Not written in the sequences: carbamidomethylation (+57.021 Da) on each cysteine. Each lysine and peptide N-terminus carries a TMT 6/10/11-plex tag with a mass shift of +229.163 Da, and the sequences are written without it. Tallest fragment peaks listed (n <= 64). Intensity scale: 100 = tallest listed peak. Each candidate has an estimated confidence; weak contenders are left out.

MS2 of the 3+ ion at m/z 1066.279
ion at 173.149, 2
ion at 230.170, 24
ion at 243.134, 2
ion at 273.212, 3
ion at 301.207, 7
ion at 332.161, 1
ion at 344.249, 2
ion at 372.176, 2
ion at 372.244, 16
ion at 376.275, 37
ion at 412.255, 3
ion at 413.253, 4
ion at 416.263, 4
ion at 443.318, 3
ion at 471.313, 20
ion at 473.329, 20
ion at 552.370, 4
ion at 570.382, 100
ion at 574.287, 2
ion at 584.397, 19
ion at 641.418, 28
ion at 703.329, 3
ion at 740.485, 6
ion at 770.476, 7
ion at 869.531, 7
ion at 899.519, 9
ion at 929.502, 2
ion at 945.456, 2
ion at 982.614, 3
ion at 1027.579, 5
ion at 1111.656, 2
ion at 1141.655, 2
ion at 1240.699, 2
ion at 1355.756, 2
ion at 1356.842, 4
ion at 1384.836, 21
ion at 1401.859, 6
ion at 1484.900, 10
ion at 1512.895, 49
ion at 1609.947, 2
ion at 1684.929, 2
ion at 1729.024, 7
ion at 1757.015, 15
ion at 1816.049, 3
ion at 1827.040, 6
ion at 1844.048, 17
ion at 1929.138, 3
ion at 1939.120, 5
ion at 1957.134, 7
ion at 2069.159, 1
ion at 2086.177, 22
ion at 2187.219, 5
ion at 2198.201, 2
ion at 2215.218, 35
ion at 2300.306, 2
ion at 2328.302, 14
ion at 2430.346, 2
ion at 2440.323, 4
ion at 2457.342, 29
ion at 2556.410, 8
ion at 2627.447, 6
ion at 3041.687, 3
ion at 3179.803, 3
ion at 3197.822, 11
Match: AAVLWEQKQPFSIEEIEVAPPK
Posterior probability: 99%
Theoretical neutral mass: 3195.8152 Da
Backbone bonds with an ion: 21 of 21
Organism: Homo sapiens
Order taken from the database: none
Annotated peaks:
  570.38 y(3)+
  1512.90 b(9)+
  376.28 y(1)+
  2215.22 b(15)+
  2457.34 b(17)+
  641.42 y(4)+
  230.17 intact tag
  2086.18 b(14)+
  1384.84 b(8)+
  473.33 y(2)+
  471.31 b(3)+
  584.40 b(4)+
  1844.05 b(12)+
  372.24 b(2)+
  1757.02 b(11)+
  2328.30 b(16)+
  1484.90 a(9)+
  899.52 b(6)+
  2556.41 b(18)+
  1957.13 b(13)+
  301.21 b(1)+
  1729.02 a(11)+
  869.53 y(6)+
  770.48 b(5)+
  2627.45 b(19)+
  740.49 y(5)+
  1939.12 b(13)-H2O+
  2187.22 a(15)+
  1027.58 b(7)+
  552.37 y(3)-H2O+
  1356.84 a(8)+
  2440.32 b(17)-NH3+
  1929.14 a(13)+
  1816.05 a(12)+
  273.21 a(1)+
  703.33 internal-PFSIEE
  443.32 a(3)+
  982.61 y(7)+
  2198.20 b(15)-NH3+
  344.25 a(2)+
  2300.31 a(16)+
  1684.93 y(13)+
  1240.70 y(9)+
  243.13 internal-IE
  1111.66 y(8)+
  1609.95 b(10)+
  574.29 internal-PFSIE
  372.18 internal-IEE
  2069.16 b(14)-NH3+
  332.16 internal-PFS

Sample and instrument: Species: Homo sapiens. Sample details: material: esophageal biopsy; multiplexed: Barrett's esophagus, paired adjacent normal and non-Barrett's control biopsies. The sample was digested using trypsin. MS instrument: Q Exactive HF-X. The software merged each recognised isotope cluster into one peak at charge 1.